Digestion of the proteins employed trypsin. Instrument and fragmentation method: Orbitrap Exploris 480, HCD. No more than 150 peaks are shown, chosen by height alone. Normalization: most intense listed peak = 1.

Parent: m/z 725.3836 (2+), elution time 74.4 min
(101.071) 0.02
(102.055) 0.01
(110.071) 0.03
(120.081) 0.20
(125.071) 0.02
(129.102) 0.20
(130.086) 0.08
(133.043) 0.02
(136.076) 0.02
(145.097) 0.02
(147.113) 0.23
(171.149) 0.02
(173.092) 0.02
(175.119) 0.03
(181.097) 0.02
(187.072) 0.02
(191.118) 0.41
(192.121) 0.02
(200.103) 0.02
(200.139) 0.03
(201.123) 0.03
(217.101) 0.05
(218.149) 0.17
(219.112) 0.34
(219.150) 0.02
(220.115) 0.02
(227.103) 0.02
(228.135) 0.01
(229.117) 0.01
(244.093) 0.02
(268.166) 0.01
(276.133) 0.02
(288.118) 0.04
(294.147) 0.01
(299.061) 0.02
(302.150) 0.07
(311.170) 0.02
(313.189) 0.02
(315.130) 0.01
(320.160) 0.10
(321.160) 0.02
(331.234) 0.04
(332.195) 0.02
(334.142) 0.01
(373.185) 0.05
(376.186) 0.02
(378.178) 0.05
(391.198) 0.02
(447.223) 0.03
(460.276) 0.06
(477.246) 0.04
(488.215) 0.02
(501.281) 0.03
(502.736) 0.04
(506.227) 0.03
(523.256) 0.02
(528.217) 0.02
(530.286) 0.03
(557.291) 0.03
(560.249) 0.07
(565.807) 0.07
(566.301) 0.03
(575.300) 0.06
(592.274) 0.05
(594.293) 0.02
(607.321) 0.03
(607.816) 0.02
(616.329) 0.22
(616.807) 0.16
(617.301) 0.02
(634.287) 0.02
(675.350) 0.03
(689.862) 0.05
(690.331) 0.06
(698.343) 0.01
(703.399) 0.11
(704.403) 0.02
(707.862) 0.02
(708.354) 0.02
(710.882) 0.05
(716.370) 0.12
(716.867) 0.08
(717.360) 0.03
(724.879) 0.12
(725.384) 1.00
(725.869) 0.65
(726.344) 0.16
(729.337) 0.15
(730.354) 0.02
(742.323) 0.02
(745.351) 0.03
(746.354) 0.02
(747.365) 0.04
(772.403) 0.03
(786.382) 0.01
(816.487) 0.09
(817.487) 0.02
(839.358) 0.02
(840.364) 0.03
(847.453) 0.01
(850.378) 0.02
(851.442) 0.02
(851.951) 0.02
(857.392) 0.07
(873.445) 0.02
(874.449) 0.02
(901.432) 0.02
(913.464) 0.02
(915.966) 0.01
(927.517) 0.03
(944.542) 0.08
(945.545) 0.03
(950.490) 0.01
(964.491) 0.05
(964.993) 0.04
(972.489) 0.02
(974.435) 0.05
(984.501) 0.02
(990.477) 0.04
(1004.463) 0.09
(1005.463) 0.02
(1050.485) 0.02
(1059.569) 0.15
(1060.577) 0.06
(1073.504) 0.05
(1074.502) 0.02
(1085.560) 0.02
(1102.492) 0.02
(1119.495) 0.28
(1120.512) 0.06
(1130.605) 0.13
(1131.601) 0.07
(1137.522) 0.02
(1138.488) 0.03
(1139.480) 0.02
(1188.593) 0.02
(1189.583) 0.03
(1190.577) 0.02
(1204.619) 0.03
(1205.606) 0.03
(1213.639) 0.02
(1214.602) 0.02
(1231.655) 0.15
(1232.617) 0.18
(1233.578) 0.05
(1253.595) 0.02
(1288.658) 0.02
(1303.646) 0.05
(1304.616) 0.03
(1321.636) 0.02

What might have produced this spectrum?
AFTADQLKDELAK
Estimated confidence: 99%

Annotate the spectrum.
725.384 → parent++
191.118 → a2
219.112 → b2
147.113 → y1
616.329 → y11++
129.102 → y1-H2O
120.081 → Imm-F
1232.617 → b11
218.149 → y2
616.807 → b11++
1231.655 → y11
1059.569 → y9
1130.605 → y10
716.370 → parent-H2O++
703.399 → y6
320.160 → b3
816.487 → y7
130.086 → y1-NH3
944.542 → y8
716.867 → parent-H2O++ isotope
1131.601 → y10 isotope
565.807 → y10++
302.150 → b3-H2O
575.300 → y5
460.276 → y4
1060.577 → y9 isotope
373.185 → b4-H2O
1303.646 → b12
689.862 → y12++
990.477 → b9
747.365 → b7
288.118 → int. TAD
331.234 → y3
927.517 → y8-NH3
557.291 → y5-H2O
530.286 → y9++
201.123 → y2-NH3
945.545 → y8 isotope
1204.619 → a11
200.139 → y2-H2O
506.227 → b5
607.321 → y11-H2O++
817.487 → y7 isotope
1214.602 → b11-H2O
634.287 → b6
244.093 → int. DQ
972.489 → b9-H2O
488.215 → b5-H2O
704.403 → y6 isotope
1213.639 → y11-H2O
192.121 → a2 isotope
219.150 → y2 isotope
101.071 → Imm-Q
173.092 → int. TA
145.097 → int. TA-CO
1102.492 → b10-NH3
220.115 → b2 isotope
187.072 → int. AD
391.198 → b4
321.160 → b3 isotope
102.055 → Imm-E
315.130 → int. ADQ
Apparently also in the isolation window: AFIDFQHDVC[+57.0215]AK [z=2] - b3 332.195, y3 378.178, b4 447.223, y4 477.246, y5 592.274, b5 594.293, y6 729.337, y7 857.392, b8 974.435, y8 1004.463, b9 1073.504, y9 1119.495